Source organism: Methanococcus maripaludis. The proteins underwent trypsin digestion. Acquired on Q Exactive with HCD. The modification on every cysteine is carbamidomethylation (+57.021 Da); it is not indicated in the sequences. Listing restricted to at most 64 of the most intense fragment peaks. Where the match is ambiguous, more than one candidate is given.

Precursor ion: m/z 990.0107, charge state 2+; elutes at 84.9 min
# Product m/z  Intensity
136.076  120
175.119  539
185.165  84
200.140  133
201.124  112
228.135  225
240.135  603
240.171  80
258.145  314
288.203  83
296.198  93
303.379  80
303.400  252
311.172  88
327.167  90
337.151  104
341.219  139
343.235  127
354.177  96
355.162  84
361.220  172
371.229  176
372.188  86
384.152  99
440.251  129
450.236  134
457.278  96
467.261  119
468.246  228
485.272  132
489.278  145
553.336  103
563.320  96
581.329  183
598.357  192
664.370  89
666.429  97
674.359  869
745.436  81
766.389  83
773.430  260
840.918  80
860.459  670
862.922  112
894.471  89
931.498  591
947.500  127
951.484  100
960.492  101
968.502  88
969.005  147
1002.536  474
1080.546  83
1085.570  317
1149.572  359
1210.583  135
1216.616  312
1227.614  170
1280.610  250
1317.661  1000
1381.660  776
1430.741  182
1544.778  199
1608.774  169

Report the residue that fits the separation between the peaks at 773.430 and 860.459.
That is a gap of 87.029, so it matches serine (S) (residue mass 87.032).

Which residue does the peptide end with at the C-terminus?
Arginine, i.e. R.

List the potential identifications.
1) GSLLNITMM[Oxidation]AASVGQQSVR | 98%

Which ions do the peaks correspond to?
y(1)+ 175.119; int. LN-CO 200.140; int. SL 201.124; int. LN 228.135; b(3)-H2O+ 240.135; b(3)+ 258.145; int. LLN 341.219; a(4)+ 343.235; y(3)+ 361.220; b(4)+ 371.229; int. SVGQ 372.188; a(5)+ 457.278; b(5)-H2O+ 467.261; b(5)-NH3+ 468.246; b(5)+ 485.272; y(4)+ 489.278; b(6)-NH3+ 581.329; b(6)+ 598.357; y(6)+ 674.359; y(7)+ 773.430; y(8)+ 860.459; y(9)+ 931.498; y(10)+ 1002.536; y(11)-CH4SO+ 1085.570; y(11)+ 1149.572; y(12)-CH4SO+ 1216.616; y(12)+ 1280.610; y(13)-CH4SO+ 1317.661; y(13)+ 1381.660; y(14)-CH4SO+ 1430.741; y(15)-CH4SO+ 1544.778; y(15)+ 1608.774

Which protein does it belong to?
DNA-directed RNA polymerase subunit Rpo1N (rpoC_2, A0A2L1CBY2), residues 743 to 761; number of other genes with the same peptide: 2.